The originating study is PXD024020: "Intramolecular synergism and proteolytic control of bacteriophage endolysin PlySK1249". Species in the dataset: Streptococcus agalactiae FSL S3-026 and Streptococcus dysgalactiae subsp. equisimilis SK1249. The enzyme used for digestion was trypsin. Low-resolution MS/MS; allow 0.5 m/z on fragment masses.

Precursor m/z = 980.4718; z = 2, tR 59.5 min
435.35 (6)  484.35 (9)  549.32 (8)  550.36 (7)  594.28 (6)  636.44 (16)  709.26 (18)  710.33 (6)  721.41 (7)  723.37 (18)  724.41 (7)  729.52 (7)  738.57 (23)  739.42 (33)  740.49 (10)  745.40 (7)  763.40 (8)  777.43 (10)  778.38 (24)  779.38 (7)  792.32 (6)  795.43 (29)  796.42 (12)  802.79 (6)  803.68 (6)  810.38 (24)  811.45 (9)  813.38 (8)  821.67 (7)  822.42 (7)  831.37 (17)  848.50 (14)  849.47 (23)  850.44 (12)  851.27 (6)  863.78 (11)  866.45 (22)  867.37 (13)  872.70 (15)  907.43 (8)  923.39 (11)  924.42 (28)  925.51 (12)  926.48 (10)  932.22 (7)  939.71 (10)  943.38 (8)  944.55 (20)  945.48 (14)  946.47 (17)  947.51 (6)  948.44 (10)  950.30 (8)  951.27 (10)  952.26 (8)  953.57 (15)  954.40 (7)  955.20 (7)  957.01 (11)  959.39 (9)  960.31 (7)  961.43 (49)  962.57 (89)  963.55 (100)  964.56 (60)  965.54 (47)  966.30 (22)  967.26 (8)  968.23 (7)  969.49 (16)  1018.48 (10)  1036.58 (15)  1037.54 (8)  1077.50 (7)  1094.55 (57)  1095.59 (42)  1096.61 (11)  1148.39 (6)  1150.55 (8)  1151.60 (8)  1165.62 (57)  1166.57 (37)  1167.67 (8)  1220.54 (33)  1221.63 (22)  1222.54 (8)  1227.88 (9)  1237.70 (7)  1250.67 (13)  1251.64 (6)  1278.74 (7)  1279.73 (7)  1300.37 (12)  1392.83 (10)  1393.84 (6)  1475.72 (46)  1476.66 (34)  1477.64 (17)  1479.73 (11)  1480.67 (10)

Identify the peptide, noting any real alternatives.
TDTYSNLAIGNSSSNFLR
Confidence: 98%
Runners-up: none close

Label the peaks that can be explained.
435.35: y3, 549.32: y4, 636.44: y5, 723.37: y6, 724.41: y6 M+1, 777.43: b7-H2O, 778.38: b7-NH3, 779.38: b7-NH3 M+1, 792.32: y7-H2O, 795.43: b7, 796.42: b7 M+1, 810.38: y7, 811.45: y7 M+1, 866.45: b8, 867.37: b8 M+1, 872.70: y16++, 907.43: y8-NH3, 924.42: y8, 925.51: y8 M+1, 961.43: b9-H2O, 1018.48: b10-H2O, 1036.58: b10, 1037.54: b10 M+1, 1077.50: y10-NH3, 1094.55: y10, 1095.59: y10 M+1, 1150.55: b11, 1151.60: b11 M+1, 1165.62: y11, 1166.57: y11 M+1, 1220.54: b12-NH3, 1221.63: b12-NH3 M+1, 1237.70: b12, 1278.74: y12, 1279.73: y12 M+1, 1392.83: y13, 1393.84: y13 M+1, 1479.73: y14, 1480.67: y14 M+1

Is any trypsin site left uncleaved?
None.

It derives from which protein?
Oligopeptide ABC transporter, periplasmic oligopeptide-binding protein OppA (TC 3.A.1.5.1) (oppA, A0AB38VKJ5, Streptococcus agalactiae), residues 57 to 74 (shared; other genes: 3).

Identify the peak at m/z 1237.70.
Identity of m/z 1237.70: b12 - the first 12 residues (TDTYSNLAIGNS), charge 1+.